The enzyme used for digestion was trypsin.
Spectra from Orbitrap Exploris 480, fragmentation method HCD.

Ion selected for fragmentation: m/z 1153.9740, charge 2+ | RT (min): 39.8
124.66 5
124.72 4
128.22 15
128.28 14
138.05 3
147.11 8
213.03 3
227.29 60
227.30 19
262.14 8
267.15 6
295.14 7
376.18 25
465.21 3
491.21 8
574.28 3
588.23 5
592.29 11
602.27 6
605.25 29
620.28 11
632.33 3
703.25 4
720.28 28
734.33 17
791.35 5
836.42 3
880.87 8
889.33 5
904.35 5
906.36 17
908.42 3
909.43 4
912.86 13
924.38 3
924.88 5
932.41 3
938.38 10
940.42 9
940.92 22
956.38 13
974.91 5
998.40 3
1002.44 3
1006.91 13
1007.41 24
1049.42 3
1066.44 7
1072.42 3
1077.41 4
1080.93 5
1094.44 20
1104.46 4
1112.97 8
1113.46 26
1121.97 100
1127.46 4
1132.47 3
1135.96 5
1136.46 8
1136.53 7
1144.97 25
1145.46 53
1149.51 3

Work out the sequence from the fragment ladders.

A neutral mass of 2305.933 Da follows from the precursor at m/z 1153.9740 with charge 2+.

The y ladder begins at 19.018 (water plus a proton) and is read from the C-terminus:
y1 147.11: +128.09 = K
y2 262.14: +115.03 = D
y3 376.18: +114.04 = N
y4 491.21: +115.03 = D
y5 605.25: +114.04 = N
y6 720.28: +115.03 = D
y7 906.36: +186.08 = W
y8 1007.41: +101.05 = T
y9 1094.44: +87.03 = S
From the final y ion to the whole peptide (MH+): 1212.50 = an open gap

With a proton (1.007) as the starting point, the b ladder from the N-terminus reads:
b2 295.14: +294.13 = perhaps F + F
b? 620.28: +325.14 = an open gap
b? 734.33: +114.05 = N
b? 791.35: +57.02 = G
b? 938.38: +147.03 = M(+15.99)
b? 1066.44: +128.06 = Q

The complement of y 1094.44 lies 147.07 from b 1066.44: F

These steps get as far as {294.13}{325.14}NGM[Oxidation]QFSTWDNDNDK, leaving the gaps open.

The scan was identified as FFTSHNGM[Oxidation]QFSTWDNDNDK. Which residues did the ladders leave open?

294.13: FF, 294.137 by calculation
325.14: TSH, 325.139 by calculation
The peptide's calculated mass is 2305.933 Da.

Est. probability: 0.99
Peak annotations: 1121.97: p-CH4SO++, 1145.46: p-NH3++, 605.25: y5+, 720.28: y6+, 1144.97: p-H2O++, 376.18: y3+, 1007.41: y8+, 1094.44: y9+, 906.36: y7+, 734.33: b6+, 956.38: y16++, 1006.91: y17++, 912.86: y15++, 620.28: b5+, 592.29: a5+, 938.38: b8+, 262.14: y2+, 491.21: y4+, 147.11: y1+, 880.87: y15-CH4SO++, 1066.44: b9+, 295.14: b2+, 267.15: a2+, 602.27: b5-H2O+, 791.35: b7+, 889.33: y7-NH3+, 974.91: y17-CH4SO++, 588.23: y5-NH3+, 1080.93: b18++, 924.88: y16-CH4SO++ M+1, 904.35: y15-NH3++, 1077.41: y9-NH3+, 703.25: y6-NH3+, 1049.42: b9-NH3+, 1149.51: b10-CH4SO+, 924.38: y16-CH4SO++, 1002.44: b9-CH4SO+, 998.40: y17-NH3++, 465.21: b4-H2O+